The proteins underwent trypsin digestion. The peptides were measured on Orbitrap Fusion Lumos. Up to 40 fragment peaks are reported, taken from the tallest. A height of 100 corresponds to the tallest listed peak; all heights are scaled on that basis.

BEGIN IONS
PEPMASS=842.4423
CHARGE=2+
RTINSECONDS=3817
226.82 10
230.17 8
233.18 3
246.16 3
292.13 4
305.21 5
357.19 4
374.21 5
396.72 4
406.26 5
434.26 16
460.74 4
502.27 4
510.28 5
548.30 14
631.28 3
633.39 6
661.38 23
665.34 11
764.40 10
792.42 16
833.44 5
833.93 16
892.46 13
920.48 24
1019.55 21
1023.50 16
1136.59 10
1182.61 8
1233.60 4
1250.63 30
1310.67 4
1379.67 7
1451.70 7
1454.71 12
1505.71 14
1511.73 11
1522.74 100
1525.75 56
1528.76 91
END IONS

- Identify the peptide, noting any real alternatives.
  [TMTpro]-ENLMQVYQQAR (high)

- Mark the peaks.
    246.16 y2
  292.13 int YQ
  305.21 tag ion
  357.19 y3-NH3
  374.21 y3
  406.26 a1
  434.26 b1
  502.27 y4
  548.30 b2
  633.39 a3
  661.38 b3
  665.34 y5
  764.40 y6
  792.42 b4
  833.44 precursor-H2O^2
  833.93 precursor-NH3^2
  892.46 y7
  920.48 b5
  1019.55 b6
  1023.50 y8
  1136.59 y9
  1182.61 b7
  1233.60 y10-NH3
  1250.63 y10
  1310.67 b8